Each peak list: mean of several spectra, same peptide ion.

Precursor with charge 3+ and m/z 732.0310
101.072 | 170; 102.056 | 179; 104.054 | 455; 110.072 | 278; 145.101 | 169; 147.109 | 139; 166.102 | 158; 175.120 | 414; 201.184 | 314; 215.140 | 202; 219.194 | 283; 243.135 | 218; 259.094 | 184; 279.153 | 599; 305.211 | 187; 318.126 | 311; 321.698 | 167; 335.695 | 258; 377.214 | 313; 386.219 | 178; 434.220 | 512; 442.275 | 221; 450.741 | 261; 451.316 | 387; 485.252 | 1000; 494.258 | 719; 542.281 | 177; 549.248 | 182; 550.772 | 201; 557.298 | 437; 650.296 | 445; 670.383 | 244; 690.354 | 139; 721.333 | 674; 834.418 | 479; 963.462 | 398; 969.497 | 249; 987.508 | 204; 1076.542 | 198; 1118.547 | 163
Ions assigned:
175.120  y1 +R
434.220  y3 +VC[+57.0215]
549.248  y4 +D
650.296  y5 +T
721.333  y6 +A
834.418  y7 +L
963.462  y8 +E
1076.542  y9 +L
442.275  b1 +[+304.2054]-H
557.298  b2 +D
279.153  b2²⁺
670.383  b3 +I
335.695  b3²⁺
386.219  b4²⁺ +T
450.741  b5²⁺ +E
987.508  b6 +S
494.258  b6²⁺
1118.547  b7 +M
318.126  y2-NH3
377.214  b4-H2O²⁺
969.497  b6-H2O
485.252  b6-H2O²⁺
550.772  b7-H2O²⁺
215.140  int. IT
243.135  int. LE
102.056  Imm-E
104.054  Imm-M
110.072  Imm-H
305.211  cleaved tag
Peptide call: [+304.2054]-HDITESMLELATDVC[+57.0215]R
Confidence: very high
Mods: an iTRAQ 8-plex tag on the N-terminus and carbamidomethylation on C15 | Formula: C84[13C]7H152N25[15N]O32S2 | Matched intensity: 82% | Protein match: Putative glutamate--cysteine ligase 2 (ybdK, P77213) | Location: 52-67

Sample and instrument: Sample species: Escherichia coli. Fragmentation technique: HCD.